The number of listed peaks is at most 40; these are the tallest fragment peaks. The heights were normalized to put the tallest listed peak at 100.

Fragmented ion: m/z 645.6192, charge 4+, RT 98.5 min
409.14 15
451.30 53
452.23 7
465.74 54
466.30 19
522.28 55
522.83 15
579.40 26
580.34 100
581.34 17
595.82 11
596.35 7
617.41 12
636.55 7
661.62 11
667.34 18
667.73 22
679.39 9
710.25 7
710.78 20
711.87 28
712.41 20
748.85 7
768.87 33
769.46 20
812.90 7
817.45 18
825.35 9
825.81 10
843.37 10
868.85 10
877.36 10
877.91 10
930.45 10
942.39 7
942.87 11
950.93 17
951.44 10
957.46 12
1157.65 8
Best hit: [TMTpro]-ALAAEGLLNPELGAEFVEK[TMTpro] - strong, 90%
PTMs: a TMTpro tag on the N-terminus and a TMTpro tag on K19
Theoretical neutral mass: 2578.4503 Da
Mass error: -1.0 ppm
Bonds covered: 10 of 18
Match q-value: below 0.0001
Measured neutral mass: 2578.448 Da
Stretches of unproven order: A1-G6, P10-L12, G13-A14
Labelled peaks:
451.30	y1
452.23	y1 M+1
465.74	b7++
522.28	b8++
579.40	b9++
580.34	y2
581.34	y2 M+1
679.39	y3
711.87	y10++
748.85	b12++
768.87	y11++
812.90	b14++
817.45	b6
825.81	y12++
877.91	b15++
930.45	b7
950.93	b16++
1157.65	b9

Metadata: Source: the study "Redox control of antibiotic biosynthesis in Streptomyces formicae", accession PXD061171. Source organism: Streptomyces formicae. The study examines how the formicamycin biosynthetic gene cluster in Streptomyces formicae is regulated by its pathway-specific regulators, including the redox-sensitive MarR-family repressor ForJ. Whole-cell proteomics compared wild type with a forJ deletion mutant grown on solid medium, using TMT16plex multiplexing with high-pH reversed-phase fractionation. The sample: material: whole-cell biomass; medium: SFM agar; time: 5 days growth. Proteins were proteolysed with trypsin. Peptides were fragmented with CID and the spectra were recorded on Orbitrap Eclipse. Low-resolution MS/MS; allow 0.5 m/z on fragment masses.